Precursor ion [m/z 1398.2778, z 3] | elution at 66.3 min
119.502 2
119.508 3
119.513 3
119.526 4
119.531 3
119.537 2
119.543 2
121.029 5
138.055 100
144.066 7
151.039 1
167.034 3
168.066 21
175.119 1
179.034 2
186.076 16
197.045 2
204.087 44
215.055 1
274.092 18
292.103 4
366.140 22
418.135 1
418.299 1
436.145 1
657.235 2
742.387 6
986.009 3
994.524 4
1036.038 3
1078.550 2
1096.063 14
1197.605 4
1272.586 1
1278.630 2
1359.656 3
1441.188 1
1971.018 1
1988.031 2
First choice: [TMTpro]-LAN[Glycan:HexNAc4Hex5NeuAc2]LTQGEDQYYLR (confidence 0.90)
Modified residues: a TMTpro tag on the N-terminus and an N-glycan of composition HexNAc4Hex5NeuAc2 on N3
Elemental formula: C166[13C]7H275N27[15N]2O89
Precursor mass error: +1.3 ppm
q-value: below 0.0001
Measured neutral mass: 4191.812 Da
Residues the ladder does not order: A2-L4, T5-D9, Q10-L13
Peak assignments: 138.055 [ox HexNAc fragment], 144.066 [ox HexNAc fragment], 168.066 [ox HexNAc-2H2O], 175.119 [y1], 186.076 [ox HexNAc-H2O], 204.087 [ox HexNAc], 274.092 [ox NeuAc-H2O], 292.103 [ox NeuAc], 366.140 [ox HexHexNAc], 418.299 [b1], 657.235 [ox HexHexNAcNeuAc], 742.387 [y5], 994.524 [Y0 2+], 1096.063 [Y1 2+], 1197.605 [Y2 2+], 1272.586 [y10], 1278.630 [Y3 2+], 1359.656 [Y4 2+], 1988.031 [Y0]

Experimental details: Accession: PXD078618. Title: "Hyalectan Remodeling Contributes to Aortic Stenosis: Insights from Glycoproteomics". Taxonomy: Homo sapiens. Recorded for this sample: material: aortic valve leaflet; extract: guanidine HCl extract, glycopeptide enriched (HILIC-Z); multiplexed groups: control valve, noncalcified and calcified regions of diseased valve, pooled reference. Protease used: trypsin. Which instrument and fragmentation? Orbitrap Ascend and HCD.